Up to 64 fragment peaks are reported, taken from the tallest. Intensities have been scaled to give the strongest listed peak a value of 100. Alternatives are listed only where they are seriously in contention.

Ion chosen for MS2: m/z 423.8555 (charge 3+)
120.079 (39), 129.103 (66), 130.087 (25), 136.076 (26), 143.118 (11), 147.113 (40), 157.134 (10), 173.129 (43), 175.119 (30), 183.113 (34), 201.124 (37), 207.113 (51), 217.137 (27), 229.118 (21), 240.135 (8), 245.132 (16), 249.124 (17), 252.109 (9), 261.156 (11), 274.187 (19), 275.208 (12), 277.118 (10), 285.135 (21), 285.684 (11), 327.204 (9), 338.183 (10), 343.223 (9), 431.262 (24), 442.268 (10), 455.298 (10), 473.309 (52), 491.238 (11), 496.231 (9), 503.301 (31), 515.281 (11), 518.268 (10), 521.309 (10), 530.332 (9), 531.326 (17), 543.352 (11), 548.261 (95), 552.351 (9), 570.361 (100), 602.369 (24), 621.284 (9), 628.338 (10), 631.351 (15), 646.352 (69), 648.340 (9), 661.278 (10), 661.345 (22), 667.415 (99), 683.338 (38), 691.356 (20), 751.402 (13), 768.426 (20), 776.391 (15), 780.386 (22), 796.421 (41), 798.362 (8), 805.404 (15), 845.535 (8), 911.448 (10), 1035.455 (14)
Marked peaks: 175.119 -> y1 +R, 338.183 -> y2 +Y, 661.278 -> y4 +C[Carbamidomethyl]Y, 252.109 -> b2 +NH, 136.076 -> Y immonium
Assignment: NHPIM[Oxidation]C[Carbamidomethyl]YYR
Assignment confidence: 90%
Elemental formula: C55H80N16O15S2
Error: +1.3 ppm
Bonds covered: 4 of 8
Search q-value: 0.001
Source protein: DUF1858 domain-containing protein (FUT82_08660, A0A0B7GPE6)
Location: 93-101
Order taken from the database: N1-H2, P3-M5, C6-Y7

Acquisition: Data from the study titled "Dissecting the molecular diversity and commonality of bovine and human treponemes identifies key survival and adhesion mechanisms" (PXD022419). Sample details: organism: Treponema phagedenis; material: cell pellet. Protease: trypsin. MS instrument: Q Exactive.